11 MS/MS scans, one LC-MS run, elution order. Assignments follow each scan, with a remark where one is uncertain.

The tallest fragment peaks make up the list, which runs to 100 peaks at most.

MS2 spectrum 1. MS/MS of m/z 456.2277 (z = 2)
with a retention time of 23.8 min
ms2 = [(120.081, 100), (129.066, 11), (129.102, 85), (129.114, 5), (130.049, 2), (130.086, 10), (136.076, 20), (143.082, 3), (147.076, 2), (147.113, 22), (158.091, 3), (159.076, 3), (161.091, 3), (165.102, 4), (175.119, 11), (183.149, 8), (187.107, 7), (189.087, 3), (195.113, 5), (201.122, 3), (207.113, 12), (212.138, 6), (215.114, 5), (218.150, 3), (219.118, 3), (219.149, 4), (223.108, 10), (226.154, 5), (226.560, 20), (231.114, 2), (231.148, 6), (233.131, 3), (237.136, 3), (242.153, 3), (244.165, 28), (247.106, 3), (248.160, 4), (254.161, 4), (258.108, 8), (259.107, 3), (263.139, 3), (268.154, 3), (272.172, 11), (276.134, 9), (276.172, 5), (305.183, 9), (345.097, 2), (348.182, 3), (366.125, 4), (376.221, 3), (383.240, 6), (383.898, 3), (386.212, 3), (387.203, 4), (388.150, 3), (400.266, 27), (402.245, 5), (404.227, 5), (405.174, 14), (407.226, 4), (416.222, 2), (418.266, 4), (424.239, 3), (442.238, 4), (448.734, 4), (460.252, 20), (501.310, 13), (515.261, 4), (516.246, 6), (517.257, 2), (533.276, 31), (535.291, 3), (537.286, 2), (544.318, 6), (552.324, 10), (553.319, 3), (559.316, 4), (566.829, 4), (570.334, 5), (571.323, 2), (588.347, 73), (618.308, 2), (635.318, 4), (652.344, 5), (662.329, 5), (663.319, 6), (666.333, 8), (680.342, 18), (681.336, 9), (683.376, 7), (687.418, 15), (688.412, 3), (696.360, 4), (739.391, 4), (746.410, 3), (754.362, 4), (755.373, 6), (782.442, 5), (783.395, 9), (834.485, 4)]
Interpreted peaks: 147.113 -> y1, 218.150 -> y2, 305.183 -> y3, 418.266 -> y4, 696.360 -> y6, 783.395 -> y7, 129.066 -> b2, 129.102 -> y1-H2O, 130.086 -> y1-NH3, 201.122 -> y2-NH3, 136.076 -> Imm-Y
Rank 1: GASYDISAK
Estimated confidence: probable, 85%

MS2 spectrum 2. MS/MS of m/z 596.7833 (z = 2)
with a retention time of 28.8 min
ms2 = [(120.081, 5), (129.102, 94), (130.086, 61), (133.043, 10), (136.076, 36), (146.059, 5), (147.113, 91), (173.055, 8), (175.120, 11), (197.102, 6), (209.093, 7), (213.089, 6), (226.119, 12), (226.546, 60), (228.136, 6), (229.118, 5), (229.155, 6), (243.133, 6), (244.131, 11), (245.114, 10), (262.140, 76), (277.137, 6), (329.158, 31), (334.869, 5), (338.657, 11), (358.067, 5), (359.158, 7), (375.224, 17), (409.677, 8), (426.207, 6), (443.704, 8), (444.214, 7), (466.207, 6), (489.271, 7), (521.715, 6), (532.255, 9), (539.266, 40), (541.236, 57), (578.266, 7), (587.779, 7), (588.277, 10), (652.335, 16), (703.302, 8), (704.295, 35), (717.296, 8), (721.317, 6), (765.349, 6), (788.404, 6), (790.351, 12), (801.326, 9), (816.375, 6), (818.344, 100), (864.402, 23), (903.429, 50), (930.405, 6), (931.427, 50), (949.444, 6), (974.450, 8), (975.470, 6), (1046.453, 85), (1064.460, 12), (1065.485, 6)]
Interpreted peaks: 147.113 -> y1, 262.140 -> y2, 375.224 -> y3, 489.271 -> y4, 652.335 -> y5, 864.402 -> y7, 539.266 -> y9 2+, 173.055 -> b2, 329.158 -> b3, 426.207 -> b4, 541.236 -> b5, 704.295 -> b6, 818.344 -> b7, 409.677 -> b7 2+, 931.427 -> b8, 1046.453 -> b9, 129.102 -> y1-H2O, 130.086 -> y1-NH3, 244.131 -> y2-H2O, 245.114 -> y2-NH3, 801.326 -> b7-NH3, 790.351 -> a7, 903.429 -> a8, 587.779 -> prec-H2O 2+, 588.277 -> prec-NH3 2+, 213.089 -> PD internal, 228.136 -> NL internal, 229.118 -> LD internal, 532.255 -> RPDY internal, 136.076 -> Imm-Y
Rank 1: DGRPDYNLDK
Estimated confidence: confident, 99%

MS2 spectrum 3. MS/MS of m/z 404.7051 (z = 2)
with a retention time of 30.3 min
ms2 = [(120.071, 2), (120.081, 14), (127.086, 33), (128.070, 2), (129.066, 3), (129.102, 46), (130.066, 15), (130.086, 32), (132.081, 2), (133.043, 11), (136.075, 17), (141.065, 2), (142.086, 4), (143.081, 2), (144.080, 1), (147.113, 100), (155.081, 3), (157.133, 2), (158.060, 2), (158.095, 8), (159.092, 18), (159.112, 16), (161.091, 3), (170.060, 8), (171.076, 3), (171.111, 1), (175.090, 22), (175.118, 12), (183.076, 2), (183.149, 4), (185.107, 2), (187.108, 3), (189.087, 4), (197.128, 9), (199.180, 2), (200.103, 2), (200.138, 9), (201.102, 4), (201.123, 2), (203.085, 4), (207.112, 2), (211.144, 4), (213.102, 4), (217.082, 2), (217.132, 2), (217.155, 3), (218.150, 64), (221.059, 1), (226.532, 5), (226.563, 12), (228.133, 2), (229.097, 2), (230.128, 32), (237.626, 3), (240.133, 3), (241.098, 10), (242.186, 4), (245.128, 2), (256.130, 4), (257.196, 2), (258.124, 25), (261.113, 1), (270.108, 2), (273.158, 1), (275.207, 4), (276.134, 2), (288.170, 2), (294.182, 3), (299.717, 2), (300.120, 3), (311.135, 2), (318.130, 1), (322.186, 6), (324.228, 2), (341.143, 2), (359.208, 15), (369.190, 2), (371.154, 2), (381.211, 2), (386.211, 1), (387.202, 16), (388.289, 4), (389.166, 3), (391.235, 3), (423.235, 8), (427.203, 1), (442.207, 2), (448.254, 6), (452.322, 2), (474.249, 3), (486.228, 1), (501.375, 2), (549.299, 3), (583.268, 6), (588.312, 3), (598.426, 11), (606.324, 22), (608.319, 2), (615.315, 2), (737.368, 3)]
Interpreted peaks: 147.113 -> y1, 294.182 -> y2, 391.235 -> y3, 448.254 -> y4, 549.299 -> y5, 606.324 -> y6, 737.368 -> y7, 369.190 -> y7 2+, 203.085 -> b2, 129.102 -> y1-H2O, 130.086 -> y1-NH3, 588.312 -> y6-H2O, 175.090 -> a2, 256.130 -> TGP internal, 120.081 -> Imm-F
Rank 1: AMGTGPFK
Estimated confidence: confident, 99%

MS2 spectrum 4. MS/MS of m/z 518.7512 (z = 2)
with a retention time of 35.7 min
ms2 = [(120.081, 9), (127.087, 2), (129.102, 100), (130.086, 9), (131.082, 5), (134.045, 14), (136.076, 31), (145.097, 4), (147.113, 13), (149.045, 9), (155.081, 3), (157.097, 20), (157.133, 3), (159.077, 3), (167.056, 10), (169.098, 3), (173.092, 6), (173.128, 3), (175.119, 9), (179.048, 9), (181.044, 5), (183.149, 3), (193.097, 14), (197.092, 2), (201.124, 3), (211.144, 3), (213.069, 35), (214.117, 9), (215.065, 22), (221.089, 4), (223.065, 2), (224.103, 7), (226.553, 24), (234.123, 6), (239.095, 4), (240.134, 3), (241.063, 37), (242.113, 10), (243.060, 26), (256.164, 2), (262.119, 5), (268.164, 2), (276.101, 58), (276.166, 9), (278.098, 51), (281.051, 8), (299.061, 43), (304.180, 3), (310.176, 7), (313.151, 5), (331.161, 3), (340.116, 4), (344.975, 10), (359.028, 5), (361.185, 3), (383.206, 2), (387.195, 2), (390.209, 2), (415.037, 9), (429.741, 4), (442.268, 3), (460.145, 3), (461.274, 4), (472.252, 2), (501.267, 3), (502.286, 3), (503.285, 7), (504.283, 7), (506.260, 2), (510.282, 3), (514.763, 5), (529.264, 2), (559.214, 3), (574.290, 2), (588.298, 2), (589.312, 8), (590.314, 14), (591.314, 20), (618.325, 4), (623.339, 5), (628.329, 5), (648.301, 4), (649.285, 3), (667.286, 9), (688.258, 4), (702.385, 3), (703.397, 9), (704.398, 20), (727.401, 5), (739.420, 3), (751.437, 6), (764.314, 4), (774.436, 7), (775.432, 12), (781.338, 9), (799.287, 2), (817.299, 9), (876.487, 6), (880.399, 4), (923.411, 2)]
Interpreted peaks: 134.045 -> y1, 667.286 -> y5, 781.338 -> y6, 880.399 -> y7, 157.097 -> b2, 256.164 -> b3, 649.285 -> y5-H2O, 764.314 -> y6-NH3, 129.102 -> a2, 120.081 -> Imm-F
Rank 1: GVVNFKEED
Estimated confidence: unlikely, 25%

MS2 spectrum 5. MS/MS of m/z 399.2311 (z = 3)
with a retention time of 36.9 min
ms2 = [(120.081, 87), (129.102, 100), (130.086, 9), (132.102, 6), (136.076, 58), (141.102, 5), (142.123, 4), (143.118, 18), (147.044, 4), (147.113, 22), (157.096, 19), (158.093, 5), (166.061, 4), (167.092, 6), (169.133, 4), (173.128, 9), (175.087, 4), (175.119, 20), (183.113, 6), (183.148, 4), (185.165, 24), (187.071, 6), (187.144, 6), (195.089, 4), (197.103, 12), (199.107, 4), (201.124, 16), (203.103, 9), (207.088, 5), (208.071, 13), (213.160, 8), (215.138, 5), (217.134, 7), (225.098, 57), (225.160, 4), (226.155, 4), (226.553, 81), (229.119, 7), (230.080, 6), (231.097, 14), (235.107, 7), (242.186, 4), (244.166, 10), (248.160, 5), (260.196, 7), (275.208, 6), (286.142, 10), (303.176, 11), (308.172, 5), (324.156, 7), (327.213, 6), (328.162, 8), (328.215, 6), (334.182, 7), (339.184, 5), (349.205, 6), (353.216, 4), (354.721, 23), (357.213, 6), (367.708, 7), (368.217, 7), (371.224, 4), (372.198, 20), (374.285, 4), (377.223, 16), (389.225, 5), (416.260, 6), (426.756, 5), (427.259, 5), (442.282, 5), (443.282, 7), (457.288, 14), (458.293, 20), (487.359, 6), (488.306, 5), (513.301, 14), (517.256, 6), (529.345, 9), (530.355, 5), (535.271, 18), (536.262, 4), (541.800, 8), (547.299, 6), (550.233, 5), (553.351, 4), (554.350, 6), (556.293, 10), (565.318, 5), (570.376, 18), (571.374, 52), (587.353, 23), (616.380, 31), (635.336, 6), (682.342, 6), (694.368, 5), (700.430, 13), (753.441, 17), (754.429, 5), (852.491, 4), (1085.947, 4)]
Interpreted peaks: 175.119 -> y1, 303.176 -> y2, 416.260 -> y3, 529.345 -> y4, 616.380 -> y5, 753.441 -> y6, 377.223 -> y6 2+, 852.491 -> y7, 426.756 -> y7 2+, 541.800 -> y9 2+, 215.138 -> b2, 158.093 -> y1-NH3, 368.217 -> y6-H2O 2+, 187.144 -> a2, 427.259 -> y7 2+ M+1
Rank 1: LTEVHSILQR
Estimated confidence: probable, 90%

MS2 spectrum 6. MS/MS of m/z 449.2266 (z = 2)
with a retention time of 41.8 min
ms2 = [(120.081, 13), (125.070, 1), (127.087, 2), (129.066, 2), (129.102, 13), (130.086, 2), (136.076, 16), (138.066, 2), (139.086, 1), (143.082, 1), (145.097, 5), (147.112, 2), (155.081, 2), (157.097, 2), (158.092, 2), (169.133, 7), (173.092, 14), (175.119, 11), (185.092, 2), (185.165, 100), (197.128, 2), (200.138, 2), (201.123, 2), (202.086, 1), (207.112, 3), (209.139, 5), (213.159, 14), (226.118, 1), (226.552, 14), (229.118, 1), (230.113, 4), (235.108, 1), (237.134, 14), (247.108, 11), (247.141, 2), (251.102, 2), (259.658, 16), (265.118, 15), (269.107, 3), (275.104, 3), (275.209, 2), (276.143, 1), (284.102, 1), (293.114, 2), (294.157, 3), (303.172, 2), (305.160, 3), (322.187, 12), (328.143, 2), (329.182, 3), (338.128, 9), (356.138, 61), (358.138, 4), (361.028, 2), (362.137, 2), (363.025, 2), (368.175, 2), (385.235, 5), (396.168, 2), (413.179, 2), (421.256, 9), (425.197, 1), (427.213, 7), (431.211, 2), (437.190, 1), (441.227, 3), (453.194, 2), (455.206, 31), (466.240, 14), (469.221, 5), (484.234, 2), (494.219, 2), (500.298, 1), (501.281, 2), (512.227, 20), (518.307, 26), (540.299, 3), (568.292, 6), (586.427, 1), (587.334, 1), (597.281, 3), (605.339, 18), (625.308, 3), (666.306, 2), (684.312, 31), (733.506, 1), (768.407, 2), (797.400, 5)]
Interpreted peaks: 175.119 -> y1, 322.187 -> y2, 421.256 -> y3, 518.307 -> y4, 259.658 -> y4 2+, 605.339 -> y5, 303.172 -> y5 2+, 768.407 -> y6, 293.114 -> b2, 158.092 -> y1-NH3, 305.160 -> y2-NH3, 500.298 -> y4-H2O, 501.281 -> y4-NH3, 587.334 -> y5-H2O, 275.104 -> b2-H2O, 362.137 -> b3-H2O, 265.118 -> a2, 120.081 -> Imm-F, 136.076 -> Imm-Y
Rank 1: EYSPVFR
Estimated confidence: confident, 99%

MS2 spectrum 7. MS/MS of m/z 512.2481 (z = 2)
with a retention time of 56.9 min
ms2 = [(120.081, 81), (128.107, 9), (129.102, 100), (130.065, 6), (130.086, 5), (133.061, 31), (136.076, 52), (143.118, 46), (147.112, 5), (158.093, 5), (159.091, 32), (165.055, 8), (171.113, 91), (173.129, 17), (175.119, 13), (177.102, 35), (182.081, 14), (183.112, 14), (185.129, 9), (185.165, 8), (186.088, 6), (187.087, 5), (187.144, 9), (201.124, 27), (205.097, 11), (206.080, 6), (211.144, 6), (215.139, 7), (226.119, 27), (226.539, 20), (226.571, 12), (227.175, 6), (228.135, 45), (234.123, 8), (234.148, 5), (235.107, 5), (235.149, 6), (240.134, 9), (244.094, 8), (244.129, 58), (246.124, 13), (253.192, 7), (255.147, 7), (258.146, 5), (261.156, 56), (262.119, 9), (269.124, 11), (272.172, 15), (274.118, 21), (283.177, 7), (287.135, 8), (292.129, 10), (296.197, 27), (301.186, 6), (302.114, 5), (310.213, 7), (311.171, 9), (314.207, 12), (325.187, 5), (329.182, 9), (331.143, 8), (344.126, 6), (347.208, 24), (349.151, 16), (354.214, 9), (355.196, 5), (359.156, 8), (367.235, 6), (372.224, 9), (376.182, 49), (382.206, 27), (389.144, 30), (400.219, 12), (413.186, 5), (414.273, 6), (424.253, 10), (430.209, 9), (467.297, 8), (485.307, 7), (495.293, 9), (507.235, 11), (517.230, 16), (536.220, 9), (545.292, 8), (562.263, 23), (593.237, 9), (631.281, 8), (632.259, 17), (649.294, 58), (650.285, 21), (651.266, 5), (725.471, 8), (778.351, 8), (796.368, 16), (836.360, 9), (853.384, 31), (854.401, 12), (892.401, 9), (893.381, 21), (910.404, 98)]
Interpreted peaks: 133.061 -> y1, 261.156 -> y2, 376.182 -> y3, 562.263 -> y4, 649.294 -> y5, 796.368 -> y6, 853.384 -> y7, 910.404 -> y8, 171.113 -> b2, 228.135 -> b3, 244.129 -> y2-NH3, 359.156 -> y3-NH3, 631.281 -> y5-H2O, 778.351 -> y6-H2O, 836.360 -> y7-NH3, 892.401 -> y8-H2O, 893.381 -> y8-NH3, 143.118 -> a2, 177.102 -> GF-CO internal, 205.097 -> GF internal, 235.107 -> FS internal, 246.124 -> SW-CO internal, 262.119 -> GGF internal, 274.118 -> SW internal, 292.129 -> GFS internal, 302.114 -> WD internal, 349.151 -> GGFS internal, 389.144 -> SWD internal, 430.209 -> WDK internal, 120.081 -> Imm-F, 159.091 -> Imm-W
Rank 1: LGGFSWDKN
Estimated confidence: confident, 99%

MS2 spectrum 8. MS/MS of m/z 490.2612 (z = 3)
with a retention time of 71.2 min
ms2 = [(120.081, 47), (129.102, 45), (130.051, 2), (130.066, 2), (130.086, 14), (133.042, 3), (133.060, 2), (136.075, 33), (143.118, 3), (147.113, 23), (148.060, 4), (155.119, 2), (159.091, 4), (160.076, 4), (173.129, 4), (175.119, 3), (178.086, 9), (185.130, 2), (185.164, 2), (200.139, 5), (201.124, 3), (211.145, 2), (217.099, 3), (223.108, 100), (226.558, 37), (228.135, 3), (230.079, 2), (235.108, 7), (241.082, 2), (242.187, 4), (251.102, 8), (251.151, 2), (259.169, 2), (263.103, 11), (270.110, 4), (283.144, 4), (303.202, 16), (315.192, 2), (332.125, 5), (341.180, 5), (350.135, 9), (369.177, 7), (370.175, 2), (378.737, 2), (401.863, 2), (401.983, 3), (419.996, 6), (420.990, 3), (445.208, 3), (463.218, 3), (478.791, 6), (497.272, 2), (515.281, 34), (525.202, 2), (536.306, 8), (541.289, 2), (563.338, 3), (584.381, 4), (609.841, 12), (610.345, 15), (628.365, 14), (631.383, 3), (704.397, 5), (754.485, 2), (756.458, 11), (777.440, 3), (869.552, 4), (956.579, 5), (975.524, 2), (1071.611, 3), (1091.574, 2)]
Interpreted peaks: 147.113 -> y1, 303.202 -> y3, 515.281 -> y5, 628.365 -> y6, 756.458 -> y7, 378.737 -> y7 2+, 869.552 -> y8, 956.579 -> y9, 478.791 -> y9 2+, 1071.611 -> y10, 536.306 -> y10 2+, 609.841 -> y11 2+, 251.102 -> b2, 129.102 -> y1-H2O, 130.086 -> y1-NH3, 497.272 -> y5-H2O, 223.108 -> a2, 370.175 -> a3, 173.129 -> SL-CO internal, 201.124 -> SL internal, 211.145 -> IP internal, 235.108 -> FD-CO internal, 242.187 -> LK internal, 263.103 -> FD internal, 270.110 -> PDG internal, 332.125 -> FDS-H2O internal, 350.135 -> FDS internal, 369.177 -> PDGV internal, 463.218 -> FDSL internal, 120.081 -> Imm-F, 136.075 -> Imm-Y, 610.345 -> y11 2+ M+1
Rank 1: SYFDSLKIPDGVK
Estimated confidence: confident, 99%

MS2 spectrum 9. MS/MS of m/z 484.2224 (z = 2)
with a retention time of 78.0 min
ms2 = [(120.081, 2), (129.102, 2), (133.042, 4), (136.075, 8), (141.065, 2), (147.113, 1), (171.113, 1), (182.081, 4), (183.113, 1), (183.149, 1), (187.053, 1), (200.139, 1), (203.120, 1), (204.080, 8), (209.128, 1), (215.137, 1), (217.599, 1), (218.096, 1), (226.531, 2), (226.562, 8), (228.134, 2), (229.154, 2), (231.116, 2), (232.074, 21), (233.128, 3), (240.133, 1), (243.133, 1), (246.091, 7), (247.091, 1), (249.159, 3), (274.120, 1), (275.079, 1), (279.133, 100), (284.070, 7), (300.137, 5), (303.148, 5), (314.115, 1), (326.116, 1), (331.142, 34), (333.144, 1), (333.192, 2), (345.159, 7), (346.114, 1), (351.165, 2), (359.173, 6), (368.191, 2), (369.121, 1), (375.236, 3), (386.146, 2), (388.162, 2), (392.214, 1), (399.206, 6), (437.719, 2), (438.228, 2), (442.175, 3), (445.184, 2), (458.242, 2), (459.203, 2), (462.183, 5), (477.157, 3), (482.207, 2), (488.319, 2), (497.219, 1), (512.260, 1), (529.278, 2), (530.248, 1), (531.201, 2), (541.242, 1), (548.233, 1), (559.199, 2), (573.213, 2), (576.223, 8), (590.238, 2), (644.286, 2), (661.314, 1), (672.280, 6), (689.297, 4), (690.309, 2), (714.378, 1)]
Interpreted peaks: 182.081 -> y1, 279.133 -> y2, 392.214 -> y3, 232.074 -> b2, 331.142 -> b3, 462.183 -> b4, 576.223 -> b5, 559.199 -> b5-NH3, 672.280 -> b6-NH3, 133.042 -> a1, 204.080 -> a2, 303.148 -> a3, 548.233 -> a5, 171.113 -> AV internal, 200.139 -> NL-CO internal, 203.120 -> VM-CO internal, 218.096 -> MN-CO internal, 228.134 -> NL internal, 231.116 -> VM internal, 246.091 -> MN internal, 345.159 -> VMN internal, 359.173 -> MNL internal, 458.242 -> VMNL internal, 136.075 -> Imm-Y
Rank 1: C[Carbamidomethyl]AVMNLPY
Estimated confidence: confident, 98%

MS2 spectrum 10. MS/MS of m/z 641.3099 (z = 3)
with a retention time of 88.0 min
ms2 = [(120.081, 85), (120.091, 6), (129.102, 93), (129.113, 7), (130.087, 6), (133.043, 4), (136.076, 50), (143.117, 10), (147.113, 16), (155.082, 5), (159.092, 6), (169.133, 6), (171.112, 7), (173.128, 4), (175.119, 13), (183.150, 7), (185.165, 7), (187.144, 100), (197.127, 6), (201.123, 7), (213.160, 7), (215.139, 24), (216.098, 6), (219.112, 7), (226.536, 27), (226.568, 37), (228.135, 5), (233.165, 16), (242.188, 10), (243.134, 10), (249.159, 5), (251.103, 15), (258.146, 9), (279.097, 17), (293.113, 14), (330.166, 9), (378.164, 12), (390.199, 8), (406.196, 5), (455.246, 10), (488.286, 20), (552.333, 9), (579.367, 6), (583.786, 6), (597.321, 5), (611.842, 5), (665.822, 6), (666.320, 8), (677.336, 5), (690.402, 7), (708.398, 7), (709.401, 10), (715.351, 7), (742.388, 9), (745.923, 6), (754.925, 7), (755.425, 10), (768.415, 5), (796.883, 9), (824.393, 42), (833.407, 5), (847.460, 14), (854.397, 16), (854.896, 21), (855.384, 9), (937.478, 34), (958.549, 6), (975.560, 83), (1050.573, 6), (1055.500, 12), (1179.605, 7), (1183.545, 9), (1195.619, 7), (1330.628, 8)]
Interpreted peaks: 147.113 -> y1, 390.199 -> y3, 855.384 -> y7, 1055.500 -> y9, 1330.628 -> y11, 665.822 -> y11 2+, 715.351 -> y12 2+, 796.883 -> y13 2+, 854.397 -> y14 2+, 215.139 -> b2, 330.166 -> b3, 129.102 -> y1-H2O, 130.087 -> y1-NH3, 258.146 -> y2-H2O, 197.127 -> b2-H2O, 187.144 -> a2, 378.164 -> DYV internal, 120.081 -> Imm-F, 136.076 -> Imm-Y, 666.320 -> y11 2+ M+1, 854.896 -> y14 2+ M+1
Rank 1: TLDYVFQTVESNINEK and a sodium ion in place of a proton (+21.982 Da), position not fixed by the fragments
Estimated confidence: probable, 90%

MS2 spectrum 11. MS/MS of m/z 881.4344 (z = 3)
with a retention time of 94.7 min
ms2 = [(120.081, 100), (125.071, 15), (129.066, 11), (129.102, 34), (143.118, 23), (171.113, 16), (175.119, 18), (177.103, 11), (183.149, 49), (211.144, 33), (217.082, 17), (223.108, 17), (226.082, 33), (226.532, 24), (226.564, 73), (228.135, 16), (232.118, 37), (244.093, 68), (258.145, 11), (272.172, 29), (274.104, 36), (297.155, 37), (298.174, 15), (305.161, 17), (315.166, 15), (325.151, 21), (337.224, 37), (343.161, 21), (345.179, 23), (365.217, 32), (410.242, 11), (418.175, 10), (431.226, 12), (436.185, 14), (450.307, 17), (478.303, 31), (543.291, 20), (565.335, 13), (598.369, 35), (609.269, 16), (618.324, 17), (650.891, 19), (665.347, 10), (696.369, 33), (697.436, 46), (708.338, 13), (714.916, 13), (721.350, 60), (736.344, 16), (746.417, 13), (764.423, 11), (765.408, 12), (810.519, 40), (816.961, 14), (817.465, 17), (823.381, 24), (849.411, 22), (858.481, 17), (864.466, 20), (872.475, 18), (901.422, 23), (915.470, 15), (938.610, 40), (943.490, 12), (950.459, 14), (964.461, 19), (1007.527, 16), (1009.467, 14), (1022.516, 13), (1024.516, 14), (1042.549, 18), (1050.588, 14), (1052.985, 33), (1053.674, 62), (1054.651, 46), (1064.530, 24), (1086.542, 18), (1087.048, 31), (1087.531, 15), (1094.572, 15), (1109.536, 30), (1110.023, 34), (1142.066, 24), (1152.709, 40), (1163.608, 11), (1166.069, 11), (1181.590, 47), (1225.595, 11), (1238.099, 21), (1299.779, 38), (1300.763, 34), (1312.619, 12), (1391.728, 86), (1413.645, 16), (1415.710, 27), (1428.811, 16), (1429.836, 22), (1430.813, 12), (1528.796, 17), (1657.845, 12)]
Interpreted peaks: 665.347 -> y5, 764.423 -> y6, 1050.588 -> y9, 1415.710 -> y12, 1528.796 -> y13, 1657.845 -> y14, 915.470 -> y16 2+, 1086.542 -> y20 2+, 244.093 -> b2, 343.161 -> b3, 129.102 -> y1-H2O, 746.417 -> y6-H2O, 964.461 -> y17-NH3 2+, 1142.066 -> y21-NH3 2+, 226.082 -> b2-H2O, 325.151 -> b3-H2O, 1110.023 -> b21-NH3 2+, 315.166 -> a3, 120.081 -> Imm-F, 1087.048 -> y20 2+ M+1
Rank 1: ENVQGGLDTAEIDSYSAKVEEFLK
Estimated confidence: probable, 90%

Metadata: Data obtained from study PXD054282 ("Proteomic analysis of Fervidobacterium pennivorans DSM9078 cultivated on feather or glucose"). The sample derives from Fervidobacterium pennivorans DSM 9078. Recorded for this sample: strain: DSM 9078; genome: CP003260. The digesting enzyme was trypsin. MS/MS acquired on Orbitrap Exploris 480.